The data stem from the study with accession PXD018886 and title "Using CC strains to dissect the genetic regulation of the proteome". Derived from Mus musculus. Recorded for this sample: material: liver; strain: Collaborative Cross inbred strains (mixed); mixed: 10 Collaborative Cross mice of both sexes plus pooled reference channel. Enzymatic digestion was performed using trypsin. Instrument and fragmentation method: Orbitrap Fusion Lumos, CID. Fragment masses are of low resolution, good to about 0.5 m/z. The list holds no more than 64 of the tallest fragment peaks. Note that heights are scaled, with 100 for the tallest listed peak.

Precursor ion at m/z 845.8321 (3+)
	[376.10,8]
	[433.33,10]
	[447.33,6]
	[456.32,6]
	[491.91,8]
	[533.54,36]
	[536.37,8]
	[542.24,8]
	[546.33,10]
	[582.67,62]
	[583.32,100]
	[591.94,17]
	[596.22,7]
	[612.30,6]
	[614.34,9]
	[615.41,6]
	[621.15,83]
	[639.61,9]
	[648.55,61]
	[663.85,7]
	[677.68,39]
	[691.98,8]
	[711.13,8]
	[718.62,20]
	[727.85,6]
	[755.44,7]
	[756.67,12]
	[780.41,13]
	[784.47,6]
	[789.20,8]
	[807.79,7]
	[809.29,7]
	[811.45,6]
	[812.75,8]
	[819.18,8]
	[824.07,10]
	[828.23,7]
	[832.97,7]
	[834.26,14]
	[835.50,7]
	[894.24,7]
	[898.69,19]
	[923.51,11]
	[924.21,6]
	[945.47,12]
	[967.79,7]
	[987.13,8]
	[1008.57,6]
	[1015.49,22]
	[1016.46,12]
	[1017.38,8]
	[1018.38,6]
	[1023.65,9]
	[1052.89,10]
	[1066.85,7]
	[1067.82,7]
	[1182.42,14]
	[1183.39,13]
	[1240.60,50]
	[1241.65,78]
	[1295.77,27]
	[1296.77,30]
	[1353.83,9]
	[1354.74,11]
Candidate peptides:
#1 [+229.1629]-EAPSPSIATVLPQPVTTALGK[+229.1629] (99%)
Formula: C109[13C]8H197N25[15N]2O34
Precursor error: +0.8 ppm
Intensity explained: 48%
Cleavages seen: 9 of 20
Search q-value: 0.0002
Taxon: Mus musculus
Order taken from the database: E1-S4, S6-A8, T9-V10, P12-Q13, P14-A18
Fragment ions:
	[376.10,8] (y1)
	[433.33,10] (y2)
	[447.33,6] (unassigned)
	[456.32,6] (unassigned)
	[491.91,8] (b8^2)
	[533.54,36] (unassigned)
	[536.37,8] (unassigned)
	[542.24,8] (unassigned)
	[546.33,10] (y3)
	[582.67,62] (b10-H2O^2)
	[583.32,100] (unassigned)
	[591.94,17] (b10^2)
	[596.22,7] (b4-H2O)
	[612.30,6] (unassigned)
	[614.34,9] (b4)
	[615.41,6] (unassigned)
	[621.15,83] (y10^2)
	[639.61,9] (b11-H2O^2)
	[648.55,61] (b11^2)
	[663.85,7] (unassigned)
	[677.68,39] (y11^2)
	[691.98,8] (unassigned)
	[711.13,8] (b5)
	[718.62,20] (y5 or y12-NH3^2)
	[727.85,6] (unassigned)
	[755.44,7] (unassigned)
	[756.67,12] (unassigned)
	[780.41,13] (b6-H2O)
	[784.47,6] (unassigned)
	[789.20,8] (unassigned)
	[807.79,7] (unassigned)
	[809.29,7] (unassigned)
	[811.45,6] (unassigned)
	[812.75,8] (unassigned)
	[819.18,8] (unassigned)
	[824.07,10] (unassigned)
	[828.23,7] (unassigned)
	[832.97,7] (unassigned)
	[834.26,14] (unassigned)
	[835.50,7] (unassigned)
	[894.24,7] (unassigned)
	[898.69,19] (unassigned)
	[923.51,11] (unassigned)
	[924.21,6] (unassigned)
	[945.47,12] (unassigned)
	[967.79,7] (unassigned)
	[987.13,8] (unassigned)
	[1008.57,6] (unassigned)
	[1015.49,22] (y8)
	[1016.46,12] (y8 isotope)
	[1017.38,8] (unassigned)
	[1018.38,6] (unassigned)
	[1023.65,9] (unassigned)
	[1052.89,10] (unassigned)
	[1066.85,7] (unassigned)
	[1067.82,7] (unassigned)
	[1182.42,14] (b10)
	[1183.39,13] (b10 isotope)
	[1240.60,50] (y10)
	[1241.65,78] (unassigned)
	[1295.77,27] (b11)
	[1296.77,30] (unassigned)
	[1353.83,9] (y11)
	[1354.74,11] (unassigned)